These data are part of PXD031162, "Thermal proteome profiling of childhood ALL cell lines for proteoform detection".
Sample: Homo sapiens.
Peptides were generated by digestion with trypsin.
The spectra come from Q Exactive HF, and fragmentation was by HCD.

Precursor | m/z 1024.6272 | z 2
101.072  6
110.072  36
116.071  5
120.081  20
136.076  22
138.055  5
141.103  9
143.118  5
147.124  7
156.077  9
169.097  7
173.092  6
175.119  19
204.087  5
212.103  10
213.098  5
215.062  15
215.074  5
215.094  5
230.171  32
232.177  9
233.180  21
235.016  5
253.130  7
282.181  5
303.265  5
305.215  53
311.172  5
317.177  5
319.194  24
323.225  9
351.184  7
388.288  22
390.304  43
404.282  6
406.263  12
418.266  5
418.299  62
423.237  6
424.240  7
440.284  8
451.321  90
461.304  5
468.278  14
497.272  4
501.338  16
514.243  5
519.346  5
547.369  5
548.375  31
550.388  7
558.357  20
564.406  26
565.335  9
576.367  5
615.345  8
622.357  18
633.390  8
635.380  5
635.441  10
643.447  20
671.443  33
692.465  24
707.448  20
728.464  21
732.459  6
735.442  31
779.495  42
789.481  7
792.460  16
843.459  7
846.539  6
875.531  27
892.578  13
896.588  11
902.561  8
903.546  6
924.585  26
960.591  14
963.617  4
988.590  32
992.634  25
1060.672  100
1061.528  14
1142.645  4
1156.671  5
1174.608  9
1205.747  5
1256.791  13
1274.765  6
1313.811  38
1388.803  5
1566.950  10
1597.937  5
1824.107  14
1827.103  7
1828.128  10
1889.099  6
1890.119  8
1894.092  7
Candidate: (+304.21)-IM(+15.99)GIGPVPAISGALK(+304.21)
Estimated probability: 99%
Chemical formula: C81[13C]14H164N18[15N]4O24S
Mass error: +1.8 ppm
Backbone bonds with an ion: 13 of 14
Species: Homo sapiens
Neutral mass: 2047.240 Da
Specificity: one end was not made by the enzyme
Annotated peaks:
PAI internal: 282.18
whole tag: 305.22
a1: 390.30
b1: 418.30
y1: 451.32
PAISGA internal: 497.27
b2-CH4SO: 501.34
b3-CH4SO: 558.36
y2: 564.41
b2: 565.34
b3: 622.36
y3: 635.44
b4-CH4SO: 671.44
y4: 692.47
a4: 707.45
b5-CH4SO: 728.46
b4: 735.44
y5: 779.50
b5: 792.46
y6: 892.58
b7-CH4SO: 924.59
a7: 960.59
y7: 963.62
b7: 988.59
parent-CH4SO++: 992.63
y8: 1060.67
b9: 1156.67
y10: 1256.79
y11: 1313.81
y14-CH4SO: 1566.95
b14: 1597.94